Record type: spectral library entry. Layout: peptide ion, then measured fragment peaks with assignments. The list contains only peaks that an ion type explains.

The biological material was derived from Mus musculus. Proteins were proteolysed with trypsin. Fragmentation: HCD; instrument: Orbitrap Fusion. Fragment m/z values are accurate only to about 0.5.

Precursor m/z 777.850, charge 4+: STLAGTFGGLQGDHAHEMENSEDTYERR
```
mz 161.08 intensity 138 a2,
mz 171.07 intensity 115 b2-H2O,
mz 187.24 intensity 112 b4++,
mz 189.06 intensity 239 b2,
mz 284.12 intensity 518 b3-H2O,
mz 302.11 intensity 300 b3,
mz 331.19 intensity 88 y2,
mz 362.85 intensity 156 y5++,
mz 373.24 intensity 106 b4,
mz 420.18 intensity 59 y6++,
mz 528.29 intensity 75 y8++,
mz 692.69 intensity 91 y17+++,
mz 792.05 intensity 146 y20+++ or b9,
mz 811.24 intensity 894 y21+++,
mz 848.47 intensity 135 y13++,
mz 860.23 intensity 858 y22+++,
mz 912.89 intensity 999 y24+++,
mz 936.65 intensity 805 y25+++,
mz 952.52 intensity 348 y15++,
mz 974.35 intensity 271 y26+++,
mz 1038.51 intensity 269 y17++,
mz 1102.61 intensity 296 y18++,
mz 1159.33 intensity 93 y19++,
mz 1187.64 intensity 114 y20++,
mz 1216.37 intensity 368 y21++,
mz 1289.50 intensity 60 y22++,
mz 1330.94 intensity 21 y23-H2O++,
mz 1368.84 intensity 20 y24++
```
Reliability: 99%

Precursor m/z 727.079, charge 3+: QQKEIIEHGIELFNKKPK
```
mz 129.07 intensity 140 y1-H2O or b2++,
mz 147.12 intensity 28 y1,
mz 239.17 intensity 33 b2-H2O,
mz 244.12 intensity 204 y2,
mz 372.29 intensity 39 y3,
mz 497.23 intensity 37 b4-NH3,
mz 587.40 intensity 28 y10++,
mz 655.87 intensity 66 y11++,
mz 721.50 intensity 999 precursor-H2O+++,
mz 777.08 intensity 48 y13++,
mz 959.71 intensity 132 b16-H2O++,
mz 1003.59 intensity 46 y8,
mz 1004.51 intensity 17 y8 isotope,
mz 1116.58 intensity 10 y9,
mz 1173.72 intensity 45 y10,
mz 1174.70 intensity 18 y10 isotope
```
Reliability: 99%

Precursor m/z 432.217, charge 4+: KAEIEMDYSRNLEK
```
mz 129.06 intensity 641 y1-H2O,
mz 136.07 intensity 375 immonium Y,
mz 147.11 intensity 544 y1,
mz 200.14 intensity 191 b2,
mz 258.04 intensity 271 y2-H2O,
mz 311.14 intensity 390 b3-H2O,
mz 329.18 intensity 544 b3,
mz 373.71 intensity 278 y6++,
mz 414.19 intensity 307 a4,
mz 442.23 intensity 729 b4,
mz 443.20 intensity 147 b4 isotope,
mz 455.32 intensity 666 y7++,
mz 512.82 intensity 999 y8++,
mz 571.25 intensity 418 b5,
mz 572.30 intensity 154 b5 isotope,
mz 578.30 intensity 575 y9++,
mz 633.88 intensity 325 y10-H2O++,
mz 660.32 intensity 74 b11-H2O++,
mz 746.34 intensity 260 y6,
mz 909.42 intensity 148 y7,
mz 910.47 intensity 36 y7 isotope,
mz 963.46 intensity 30 b8-NH3,
mz 1007.45 intensity 37 y8-NH3,
mz 1024.40 intensity 196 y8,
mz 1025.47 intensity 62 y8 isotope,
mz 1138.46 intensity 31 y9-NH3,
mz 1139.32 intensity 12 y9-NH3 isotope
```
Reliability: 99%

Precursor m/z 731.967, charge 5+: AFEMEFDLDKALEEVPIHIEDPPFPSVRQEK
```
mz 120.20 intensity 155 immonium F,
mz 129.14 intensity 67 y1-H2O,
mz 191.07 intensity 699 a2,
mz 219.06 intensity 328 b2,
mz 348.14 intensity 152 b3,
mz 422.31 intensity 291 y7++,
mz 544.46 intensity 65 y9++,
mz 560.42 intensity 87 y4,
mz 592.93 intensity 999 y10++,
mz 630.42 intensity 79 y16+++,
mz 746.52 intensity 69 y6,
mz 771.46 intensity 70 y13++,
mz 840.04 intensity 107 y14++,
mz 843.36 intensity 481 y7,
mz 844.37 intensity 194 y7 isotope,
mz 990.42 intensity 96 y8,
mz 1087.59 intensity 53 y9,
mz 1127.72 intensity 271 b29+++,
mz 1184.62 intensity 185 y10,
mz 1185.53 intensity 98 y10 isotope,
mz 1215.72 intensity 37 y21++
```
Reliability: 99%

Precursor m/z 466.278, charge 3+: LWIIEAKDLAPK
```
mz 129.05 intensity 449 y1-H2O,
mz 159.06 intensity 329 immonium W,
mz 227.13 intensity 288 y2-NH3,
mz 244.15 intensity 629 y2,
mz 272.20 intensity 999 a2 or y5++,
mz 300.13 intensity 429 b2,
mz 427.30 intensity 288 y8-H2O++,
mz 492.85 intensity 262 y9++,
mz 543.15 intensity 102 y5,
mz 549.42 intensity 259 y10++,
mz 671.43 intensity 180 y6,
mz 742.34 intensity 215 y7,
mz 743.44 intensity 97 y7 isotope,
mz 871.37 intensity 533 y8,
mz 872.43 intensity 197 y8 isotope,
mz 984.54 intensity 331 y9,
mz 985.56 intensity 105 y9 isotope,
mz 1082.57 intensity 34 b9
```
Reliability: 99%

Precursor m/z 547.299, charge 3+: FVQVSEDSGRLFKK
```
mz 120.23 intensity 420 immonium F,
mz 129.10 intensity 460 y1-H2O,
mz 147.16 intensity 301 y1,
mz 219.10 intensity 999 a2,
mz 247.10 intensity 245 b2,
mz 375.23 intensity 189 b3,
mz 376.18 intensity 55 b3 isotope,
mz 404.27 intensity 82 y3-H2O,
mz 418.19 intensity 77 y7++,
mz 531.34 intensity 158 y9-H2O++,
mz 540.33 intensity 105 y9++,
mz 541.29 intensity 115 precursor-H2O+++,
mz 583.89 intensity 597 y10++,
mz 633.43 intensity 661 y11++,
mz 688.51 intensity 940 y12-H2O++,
mz 697.31 intensity 621 y12++,
mz 746.80 intensity 137 y13++,
mz 835.52 intensity 92 y7,
mz 836.42 intensity 51 y7 isotope,
mz 950.47 intensity 73 y8,
mz 951.43 intensity 38 y8 isotope,
mz 1079.58 intensity 41 y9,
mz 1148.56 intensity 27 y10-H2O,
mz 1166.64 intensity 199 y10,
mz 1167.60 intensity 103 y10 isotope,
mz 1247.65 intensity 34 y11-H2O,
mz 1248.59 intensity 24 y11-H2O isotope,
mz 1265.64 intensity 22 y11,
mz 1266.60 intensity 19 y11 isotope
```
Reliability: 99%